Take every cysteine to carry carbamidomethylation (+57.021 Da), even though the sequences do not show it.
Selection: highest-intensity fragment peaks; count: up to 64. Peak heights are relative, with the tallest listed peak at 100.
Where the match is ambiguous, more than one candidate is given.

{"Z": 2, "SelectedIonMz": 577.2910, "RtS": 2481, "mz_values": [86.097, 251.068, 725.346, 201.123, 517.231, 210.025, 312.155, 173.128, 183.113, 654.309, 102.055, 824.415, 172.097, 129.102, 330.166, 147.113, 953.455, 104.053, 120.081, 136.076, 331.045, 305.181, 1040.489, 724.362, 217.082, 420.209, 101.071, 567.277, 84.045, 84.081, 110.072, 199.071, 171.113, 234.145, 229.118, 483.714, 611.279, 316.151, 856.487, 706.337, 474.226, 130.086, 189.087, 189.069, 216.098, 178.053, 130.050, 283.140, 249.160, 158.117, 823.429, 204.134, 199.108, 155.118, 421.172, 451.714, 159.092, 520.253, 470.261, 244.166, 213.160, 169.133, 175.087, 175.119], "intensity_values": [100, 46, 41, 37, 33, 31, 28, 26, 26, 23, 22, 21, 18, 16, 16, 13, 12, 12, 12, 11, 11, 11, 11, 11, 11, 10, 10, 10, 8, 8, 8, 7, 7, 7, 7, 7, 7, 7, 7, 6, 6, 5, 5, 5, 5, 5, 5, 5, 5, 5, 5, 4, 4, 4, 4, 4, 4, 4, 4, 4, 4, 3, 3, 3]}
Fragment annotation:
y1 +K 147.113
y2 +S 234.145
y3 +A 305.181
y4 +D 420.209
y5 +F 567.277
y6 +S 654.309
y7 +A 725.346
y8 +V 824.415
y9 +E 953.455
y10 +S 1040.489
b2 +LS 201.123
b3 +E 330.166
y1-H2O 129.102
y1-NH3 130.086
b2-H2O 183.113
b3-H2O 312.155
a2 173.128
internal VA 171.113
internal SE-CO 189.087
internal SE-H2O 199.071
internal SE 217.082
internal EV 229.118
internal SEV 316.151
internal ASFD 421.172
Imm-E-H2O 84.045
Imm-K-NH3 84.081
Imm-L/I 86.097
Imm-E 102.055
Imm-F 120.081
Rank 1: LSEVASFDASK
Confidence in the match: 99%
Mods: none
Formula: C50H80N12O19
Theoretical neutral mass: 1152.5663 Da
Matched intensity: 62%
Bond coverage: 10 of 10
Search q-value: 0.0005
From protein: Thypedin (PLOB_00027377, A0ABN8NT82)
Location: 7-17
Taxon: Porites lobata
Measured neutral mass: 1152.567 Da

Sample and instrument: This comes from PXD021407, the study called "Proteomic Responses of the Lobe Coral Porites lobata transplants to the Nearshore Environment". Sample species: Porites lobata. Recorded for this sample: material: coral fragment; extract: host S9 post-mitochondrial protein fraction, tryptic digest. enzyme=trypsin. The mass spectrometer used was Q Exactive, with HCD as the fragmentation method.